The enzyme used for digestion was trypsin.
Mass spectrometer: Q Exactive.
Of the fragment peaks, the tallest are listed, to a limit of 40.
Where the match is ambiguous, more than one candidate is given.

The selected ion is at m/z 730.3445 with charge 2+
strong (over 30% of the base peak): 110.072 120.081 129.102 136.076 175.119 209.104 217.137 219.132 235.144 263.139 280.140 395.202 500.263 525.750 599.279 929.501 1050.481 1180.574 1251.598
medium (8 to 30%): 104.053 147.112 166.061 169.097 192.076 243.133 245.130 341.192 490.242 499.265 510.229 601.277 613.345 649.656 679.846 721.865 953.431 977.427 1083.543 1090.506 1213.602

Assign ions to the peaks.
120.081 Imm-F, 136.076 Imm-Y, 169.097 PA internal, 175.119 y1, 235.144 a2, 245.130 b2-H2O, 263.139 b2, 395.202 y3, 510.229 y4, 525.750 y9^2, 599.279 y10^2, 953.431 y8, 1050.481 y9

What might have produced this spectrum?
VYFPAEKDDGYR
Estimated probability: 99%